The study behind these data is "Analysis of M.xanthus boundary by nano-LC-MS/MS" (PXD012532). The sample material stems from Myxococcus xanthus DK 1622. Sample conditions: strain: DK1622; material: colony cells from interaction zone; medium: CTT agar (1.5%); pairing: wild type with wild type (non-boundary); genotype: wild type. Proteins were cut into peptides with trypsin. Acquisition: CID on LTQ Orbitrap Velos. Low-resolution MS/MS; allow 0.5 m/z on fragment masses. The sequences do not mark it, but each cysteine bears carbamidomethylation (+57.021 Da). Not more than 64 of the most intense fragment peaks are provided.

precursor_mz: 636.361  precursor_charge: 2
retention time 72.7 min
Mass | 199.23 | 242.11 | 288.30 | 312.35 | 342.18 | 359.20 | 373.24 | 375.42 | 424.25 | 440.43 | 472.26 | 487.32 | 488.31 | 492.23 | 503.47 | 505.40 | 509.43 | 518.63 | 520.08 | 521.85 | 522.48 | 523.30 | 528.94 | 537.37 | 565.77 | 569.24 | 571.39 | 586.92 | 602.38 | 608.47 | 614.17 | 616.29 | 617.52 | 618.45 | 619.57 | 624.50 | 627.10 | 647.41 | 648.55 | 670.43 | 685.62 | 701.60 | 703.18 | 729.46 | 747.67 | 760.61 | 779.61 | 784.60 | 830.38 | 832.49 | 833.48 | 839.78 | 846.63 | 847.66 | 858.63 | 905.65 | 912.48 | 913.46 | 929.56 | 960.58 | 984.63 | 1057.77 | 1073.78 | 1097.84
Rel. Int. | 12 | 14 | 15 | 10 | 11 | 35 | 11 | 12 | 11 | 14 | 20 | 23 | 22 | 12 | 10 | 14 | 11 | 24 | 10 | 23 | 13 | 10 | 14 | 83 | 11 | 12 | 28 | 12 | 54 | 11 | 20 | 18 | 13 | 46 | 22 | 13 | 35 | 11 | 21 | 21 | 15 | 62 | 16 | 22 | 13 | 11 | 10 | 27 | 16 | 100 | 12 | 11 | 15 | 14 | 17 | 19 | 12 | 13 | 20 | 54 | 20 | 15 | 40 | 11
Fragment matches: 288.30 (y2), 359.20 (y3), 488.31 (y4), 602.38 (y5), 701.60 (y6), 832.49 (y7), 960.58 (y8), 1073.78 (y9), 537.37 (y9^2+), 586.92 (y10^2+), 199.23 (b2), 312.35 (b3), 440.43 (b4), 571.39 (b5), 670.43 (b6), 784.60 (b7), 913.46 (b8), 984.63 (b9), 627.10 (parent-H2O^2+), 833.48 (y7 13C)
Best hit: VVLQMVNEAIR (99%)
Elemental formula: C55H98N16O16S
Bond coverage: 9 of 10
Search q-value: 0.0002
From protein: enoyl-CoA hydratase (fadJ, Q1D1F2)
Taxon: Myxococcus xanthus
Neutral mass: 1270.707 Da